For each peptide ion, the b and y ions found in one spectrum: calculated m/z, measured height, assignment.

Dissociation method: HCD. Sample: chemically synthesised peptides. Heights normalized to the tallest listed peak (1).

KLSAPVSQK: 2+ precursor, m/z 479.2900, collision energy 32
147.113	0.276 "y1"
242.186	0.167 "b2"
275.171	0.088 "y2"
329.218	0.055 "b3"
362.203	0.341 "y3"
400.255	0.128 "b4"
415.243	0.022 "y8(2+)"
461.272	0.028 "y4"
497.308	0.030 "b5"
558.325	0.773 "y5"
596.377	0.131 "b6"
629.362	0.156 "y6"
683.409	0.071 "b7"
716.394	1.000 "y7"
811.467	0.081 "b8"
829.478	0.521 "y8"

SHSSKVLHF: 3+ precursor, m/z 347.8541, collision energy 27
166.086	0.412 "y1"
225.098	1.000 "b2"
258.152	0.106 "y4(2+)"
264.132	0.036 "b5(2+)"
303.145	0.490 "y2"
312.130	0.245 "b3"
313.666	0.046 "b6(2+)"
322.200	0.050 "y5(2+)"
365.716	0.049 "y6(2+)"
370.208	0.034 "b7(2+)"
399.162	0.104 "b4"
409.232	0.242 "y7(2+)"
416.229	0.469 "y3"
438.738	0.188 "b8(2+)"
477.761	0.149 "y8(2+)"
515.298	0.282 "y4"
527.257	0.112 "b5"
626.326	0.023 "b6"
643.393	0.042 "y5"
730.425	0.023 "y6"
739.410	0.013 "b7"
817.457	0.016 "y7"

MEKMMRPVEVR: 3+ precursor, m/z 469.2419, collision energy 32
175.119	0.225 "y1"
261.090	0.095 "b2"
274.187	0.385 "y2"
378.230	0.037 "y6(2+)"
389.185	0.014 "b3"
403.230	0.024 "y3"
404.187	0.032 "b6(2+)"
443.750	0.154 "y7(2+)"
509.270	0.504 "y8(2+)"
573.318	1.000 "y9(2+)"
599.351	0.160 "y5"
616.303	0.018 "b10(2+)"
637.839	0.738 "y10(2+)"

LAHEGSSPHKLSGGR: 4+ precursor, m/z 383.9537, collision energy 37
175.119	0.194 "y1"
284.500	0.062 "y8(3+)"
289.162	0.222 "y3"
322.187	0.114 "b3"
376.194	0.655 "y4"
377.720	0.398 "y7(2+)"
426.246	0.218 "y8(2+)"
450.229	0.051 "y13(3+)"
489.278	1.000 "y5"
541.789	0.104 "y11(2+)"
606.310	0.099 "y12(2+)"
617.373	0.789 "y6"
754.432	0.200 "y7"
851.485	0.100 "y8"

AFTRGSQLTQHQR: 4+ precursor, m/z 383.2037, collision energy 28
175.119	0.147 "y1"
219.113	0.072 "b2"
220.622	0.114 "y3(2+)"
284.651	0.027 "y4(2+)"
303.178	0.201 "y2"
335.175	0.132 "y5(2+)"
374.690	0.008 "b7(2+)"
391.717	0.068 "y6(2+)"
404.218	0.039 "y10(3+)"
437.901	1.000 "y11(3+)"
440.236	0.487 "y3"
455.746	0.010 "y7(2+)"
481.756	0.152 "b9(2+)"
486.924	0.694 "y12(3+)"
499.262	0.011 "y8(2+)"
527.773	0.029 "y9(2+)"
568.295	0.385 "y4"
605.824	0.007 "y10(2+)"
614.315	0.010 "b11(2+)"
656.347	0.026 "y11(2+)"
669.343	0.409 "y5"
678.344	0.078 "b12(2+)"
748.374	0.011 "b7"
782.427	0.051 "y6"

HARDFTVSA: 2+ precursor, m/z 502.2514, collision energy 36
177.087	1.000 "y2"
209.103	0.116 "b2"
240.619	0.314 "b4(2+)"
314.154	0.179 "b5(2+)"
364.677	0.793 "b6(2+)"
414.212	0.195 "b7(2+)"
457.728	0.090 "b8(2+)"
480.231	0.219 "b4"
627.300	0.183 "b5"
728.347	0.888 "b6"
795.400	0.083 "y7"
827.416	0.381 "b7"
866.437	0.250 "y8"

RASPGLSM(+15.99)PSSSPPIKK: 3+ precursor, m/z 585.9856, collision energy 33
147.113	0.097 "y1"
228.146	0.022 "b2"
275.208	0.109 "y2"
291.672	0.041 "b6(2+)"
291.702	0.032 "y5(2+)"
315.178	0.107 "b3"
335.188	0.144 "b7(2+)"
378.734	0.007 "y7(2+)"
388.292	0.012 "y3"
408.705	0.085 "b8(2+)"
422.250	0.010 "y8(2+)"
457.232	0.007 "b9(2+)"
469.252	0.413 "b5"
470.777	0.603 "y9(2+)"
485.345	0.077 "y4"
500.748	0.027 "b10(2+)"
544.294	0.087 "y10(2+)"
582.336	0.512 "b6"
587.810	0.024 "y11(2+)"
669.368	0.359 "b7"
684.832	0.015 "b14(2+)"
721.390	0.016 "y14(2+)"
756.461	0.252 "y7"
764.906	0.005 "y15(2+)"
805.422	0.004 "b16(2+)"
816.403	0.441 "b8"
843.493	0.187 "y8"
940.546	1.000 "y9"
1000.488	0.008 "b10"
1087.582	0.016 "y10"
1174.552	0.022 "b12"
1481.742	0.002 "b15"

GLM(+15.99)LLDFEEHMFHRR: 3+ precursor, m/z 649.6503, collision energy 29
171.113	0.441 "b2"
175.119	0.355 "y1"
318.148	0.349 "b3"
442.227	0.090 "y6(2+)"
506.748	0.070 "y7(2+)"
644.804	0.406 "y9(2+)"
702.317	0.756 "y10(2+)"
758.859	1.000 "y11(2+)"
815.401	0.976 "y12(2+)"
888.919	0.514 "y13(2+)"